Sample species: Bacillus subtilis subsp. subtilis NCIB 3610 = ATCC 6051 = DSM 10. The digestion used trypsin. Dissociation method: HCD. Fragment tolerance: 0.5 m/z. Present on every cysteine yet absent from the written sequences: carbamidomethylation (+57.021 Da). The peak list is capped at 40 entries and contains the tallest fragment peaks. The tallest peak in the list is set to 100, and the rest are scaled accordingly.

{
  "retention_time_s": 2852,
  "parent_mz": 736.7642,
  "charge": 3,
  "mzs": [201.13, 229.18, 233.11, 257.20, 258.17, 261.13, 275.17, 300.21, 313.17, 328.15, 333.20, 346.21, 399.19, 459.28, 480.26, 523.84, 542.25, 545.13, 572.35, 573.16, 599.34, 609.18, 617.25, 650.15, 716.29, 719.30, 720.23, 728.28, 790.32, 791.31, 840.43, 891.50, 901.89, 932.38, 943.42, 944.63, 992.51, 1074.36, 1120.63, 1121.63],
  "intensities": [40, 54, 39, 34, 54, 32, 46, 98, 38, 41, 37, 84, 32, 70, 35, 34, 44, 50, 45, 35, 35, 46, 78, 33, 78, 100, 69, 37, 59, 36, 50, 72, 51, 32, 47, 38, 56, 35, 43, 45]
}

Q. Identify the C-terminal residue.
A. K = lysine.

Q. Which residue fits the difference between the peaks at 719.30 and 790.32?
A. The gap is 71.02, which matches alanine (A), residue mass 71.04.

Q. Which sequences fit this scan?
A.
  KKVSVIGAGFTGATTAFLIAQK	secure, 99%

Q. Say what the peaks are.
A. 275.17: y2, 346.21: y3, 459.28: y4, 572.35: y5, 719.30: y6, 790.32: y7, 891.50: y8, 992.51: y9, 1120.63: y11, 257.20: b2, 542.25: b5, 840.43: b9, 545.13: b11^2, 609.18: b13^2, 932.38: b19^2, 229.18: a2, 791.31: y7 13C

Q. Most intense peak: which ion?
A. At m/z 719.30: y6, corresponding to the last 6 residues (FLIAQK), charge 1+.